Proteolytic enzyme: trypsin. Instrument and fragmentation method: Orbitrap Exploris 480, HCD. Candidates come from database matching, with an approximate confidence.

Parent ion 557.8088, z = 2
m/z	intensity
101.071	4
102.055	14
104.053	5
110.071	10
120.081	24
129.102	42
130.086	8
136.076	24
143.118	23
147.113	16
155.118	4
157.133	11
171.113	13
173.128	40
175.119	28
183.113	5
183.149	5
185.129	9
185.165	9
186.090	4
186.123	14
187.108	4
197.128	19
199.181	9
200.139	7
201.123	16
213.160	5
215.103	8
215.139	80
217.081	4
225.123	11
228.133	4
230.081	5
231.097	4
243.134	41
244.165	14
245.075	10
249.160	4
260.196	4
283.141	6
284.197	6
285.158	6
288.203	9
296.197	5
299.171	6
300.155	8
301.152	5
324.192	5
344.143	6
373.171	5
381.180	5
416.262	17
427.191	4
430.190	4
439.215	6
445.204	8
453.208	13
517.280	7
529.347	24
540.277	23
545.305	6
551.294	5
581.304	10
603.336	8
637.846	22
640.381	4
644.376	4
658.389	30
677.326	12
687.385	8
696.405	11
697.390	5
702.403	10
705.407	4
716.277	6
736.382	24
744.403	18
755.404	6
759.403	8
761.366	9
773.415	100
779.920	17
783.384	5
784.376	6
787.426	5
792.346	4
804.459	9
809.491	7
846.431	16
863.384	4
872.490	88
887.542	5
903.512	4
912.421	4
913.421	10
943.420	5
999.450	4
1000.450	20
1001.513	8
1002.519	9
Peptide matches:
1. ELVDELQLR	99%
Bonds covered: 7 of 8
Annotated peaks: 101.07 = immonium Q; 102.06 = a1; 175.12 = y1; 215.14 = a2; 225.12 = b2-18; 243.13 = b2; 288.20 = y2; 324.19 = b3-18; 344.14 = internal-VDE; 416.26 = y3; 439.22 = b4-18; 529.35 = y4; 640.38 = y5-18; 658.39 = y5; 755.40 = y6-18; 773.42 = y6; 872.49 = y7